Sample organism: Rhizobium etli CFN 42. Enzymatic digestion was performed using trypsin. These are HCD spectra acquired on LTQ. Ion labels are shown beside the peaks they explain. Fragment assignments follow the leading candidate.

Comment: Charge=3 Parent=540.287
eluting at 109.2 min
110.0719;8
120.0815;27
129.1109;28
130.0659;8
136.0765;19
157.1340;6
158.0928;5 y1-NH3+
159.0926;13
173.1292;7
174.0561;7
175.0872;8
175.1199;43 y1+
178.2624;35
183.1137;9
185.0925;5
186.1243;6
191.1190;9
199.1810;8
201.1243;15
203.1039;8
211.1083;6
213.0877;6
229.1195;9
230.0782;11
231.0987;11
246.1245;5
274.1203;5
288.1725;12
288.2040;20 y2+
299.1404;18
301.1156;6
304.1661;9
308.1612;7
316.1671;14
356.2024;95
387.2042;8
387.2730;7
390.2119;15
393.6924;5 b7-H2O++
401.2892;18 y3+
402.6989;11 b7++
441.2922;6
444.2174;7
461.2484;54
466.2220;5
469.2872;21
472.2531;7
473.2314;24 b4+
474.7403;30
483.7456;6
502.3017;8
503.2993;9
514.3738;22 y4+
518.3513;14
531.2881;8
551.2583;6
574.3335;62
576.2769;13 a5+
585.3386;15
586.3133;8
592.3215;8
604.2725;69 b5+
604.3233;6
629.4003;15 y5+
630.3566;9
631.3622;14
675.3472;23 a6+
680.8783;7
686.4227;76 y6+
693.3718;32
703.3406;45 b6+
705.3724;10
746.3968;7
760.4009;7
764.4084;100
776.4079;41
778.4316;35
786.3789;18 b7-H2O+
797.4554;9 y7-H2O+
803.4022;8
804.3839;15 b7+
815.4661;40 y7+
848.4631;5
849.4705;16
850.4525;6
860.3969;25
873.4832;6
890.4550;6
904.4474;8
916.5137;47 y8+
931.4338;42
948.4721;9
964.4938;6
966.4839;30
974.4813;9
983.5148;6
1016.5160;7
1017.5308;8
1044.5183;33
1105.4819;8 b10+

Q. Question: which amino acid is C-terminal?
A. R = arginine.

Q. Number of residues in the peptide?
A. Number of residues: 14.

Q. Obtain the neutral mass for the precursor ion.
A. Result 1617.839 Da; calc: (m/z − 1.00728) × 3.

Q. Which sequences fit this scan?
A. RVC[Carbamidomethyl]GMVTEGDLLLR, very high

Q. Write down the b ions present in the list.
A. b4, b5, b6, b7 and b10.